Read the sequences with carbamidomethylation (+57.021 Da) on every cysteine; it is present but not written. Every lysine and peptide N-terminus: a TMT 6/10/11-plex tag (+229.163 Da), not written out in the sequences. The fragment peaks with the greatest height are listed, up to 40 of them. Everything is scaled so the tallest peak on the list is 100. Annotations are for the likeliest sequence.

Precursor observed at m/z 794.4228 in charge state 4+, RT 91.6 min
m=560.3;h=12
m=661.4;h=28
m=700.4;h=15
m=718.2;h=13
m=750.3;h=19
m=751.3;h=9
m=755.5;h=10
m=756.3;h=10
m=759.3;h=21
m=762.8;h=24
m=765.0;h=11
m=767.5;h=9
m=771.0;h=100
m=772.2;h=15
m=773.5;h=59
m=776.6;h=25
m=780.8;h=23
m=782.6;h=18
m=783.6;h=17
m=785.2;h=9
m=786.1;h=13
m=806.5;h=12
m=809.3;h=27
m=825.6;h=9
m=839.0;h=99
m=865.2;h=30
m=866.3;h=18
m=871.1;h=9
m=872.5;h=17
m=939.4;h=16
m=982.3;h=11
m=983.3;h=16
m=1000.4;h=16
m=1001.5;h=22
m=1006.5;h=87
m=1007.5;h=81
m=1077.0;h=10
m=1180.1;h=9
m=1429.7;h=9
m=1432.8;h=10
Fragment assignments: {"y3": 560.3, "y4": 661.4, "y13³⁺": 700.4, "b8²⁺": 718.2, "b4": 750.3, "b4+i": 751.3, "y5-NH3": 759.3, "y10²⁺": 762.8, "y15³⁺": 771.0, "y5": 776.6, "b9²⁺": 782.6, "y11²⁺": 806.5, "y16³⁺": 809.3, "b16³⁺": 839.0, "b5": 865.2, "b5+i": 866.3, "y12²⁺": 871.1, "b17³⁺": 872.5}
Call: EFEDDLVKESSSCGKDTPSK (prob. 0.99)
Modifications: only the fixed ones; Formula: C125[13C]16H228N28[15N]4O47S; Theoretical neutral mass: 3173.6574 Da; Precursor error: +1.5 ppm; Explained intensity: 51%; Bond coverage: 9 of 19; From protein: mRNA cap guanine-N(7) methyltransferase (RNMT, O43148); Protein's organism: Homo sapiens

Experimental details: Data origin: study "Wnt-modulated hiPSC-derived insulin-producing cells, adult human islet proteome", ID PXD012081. The origin of the sample is Homo sapiens. Conditions of this sample: run type: fraction series; material: hiPSC-derived pancreatic endocrine cells and adult pancreatic islets (mixed in TMT pool); extract: basic pH reversed-phase peptide fraction. The protease here was trypsin. Recorded with CID fragmentation (instrument: Orbitrap Fusion). Fragment m/z values are accurate only to about 0.5.